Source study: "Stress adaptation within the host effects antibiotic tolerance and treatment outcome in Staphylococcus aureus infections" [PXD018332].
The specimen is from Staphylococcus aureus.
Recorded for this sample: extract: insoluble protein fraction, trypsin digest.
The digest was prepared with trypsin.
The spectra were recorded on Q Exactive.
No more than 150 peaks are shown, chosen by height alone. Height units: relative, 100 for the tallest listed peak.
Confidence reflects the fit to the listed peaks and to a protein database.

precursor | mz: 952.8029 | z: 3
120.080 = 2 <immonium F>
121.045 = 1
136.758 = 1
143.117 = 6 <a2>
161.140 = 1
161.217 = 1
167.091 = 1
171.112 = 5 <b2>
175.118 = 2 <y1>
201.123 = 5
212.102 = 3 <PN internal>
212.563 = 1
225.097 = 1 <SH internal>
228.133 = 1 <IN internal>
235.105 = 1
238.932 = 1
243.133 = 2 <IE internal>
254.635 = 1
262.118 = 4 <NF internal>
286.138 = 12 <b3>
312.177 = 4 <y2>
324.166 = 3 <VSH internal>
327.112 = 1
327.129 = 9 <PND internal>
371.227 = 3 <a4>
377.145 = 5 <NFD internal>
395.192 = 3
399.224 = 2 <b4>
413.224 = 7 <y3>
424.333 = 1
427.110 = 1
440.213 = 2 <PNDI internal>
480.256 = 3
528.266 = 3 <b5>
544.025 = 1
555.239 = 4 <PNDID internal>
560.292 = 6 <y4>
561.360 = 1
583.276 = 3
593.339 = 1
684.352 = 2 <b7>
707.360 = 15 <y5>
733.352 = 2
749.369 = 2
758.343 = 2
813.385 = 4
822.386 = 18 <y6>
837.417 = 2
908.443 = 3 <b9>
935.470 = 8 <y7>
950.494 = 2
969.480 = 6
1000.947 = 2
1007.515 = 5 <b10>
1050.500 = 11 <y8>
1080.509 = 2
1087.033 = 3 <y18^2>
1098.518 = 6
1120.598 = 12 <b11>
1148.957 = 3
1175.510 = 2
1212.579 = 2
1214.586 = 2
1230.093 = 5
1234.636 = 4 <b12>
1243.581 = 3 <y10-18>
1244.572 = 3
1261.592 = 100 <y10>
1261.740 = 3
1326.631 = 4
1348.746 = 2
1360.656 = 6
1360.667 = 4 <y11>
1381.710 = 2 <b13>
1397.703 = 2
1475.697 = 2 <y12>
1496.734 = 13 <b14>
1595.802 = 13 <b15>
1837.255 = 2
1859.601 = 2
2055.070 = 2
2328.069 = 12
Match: GIDIEGVSHVINFDVPNDIDFFTHR
Confidence in the match: 0.99
Mods: none; Molecular formula: C129H190N34O40; Calculated monoisotopic mass: 2855.3879 Da; Precursor mass error: -0.3 ppm; Backbone bonds with an ion: 20 of 24; Precursor neutral mass: 2855.387 Da; Order taken from the database: G1-I2, G6-V7, S8-H9, P16-N17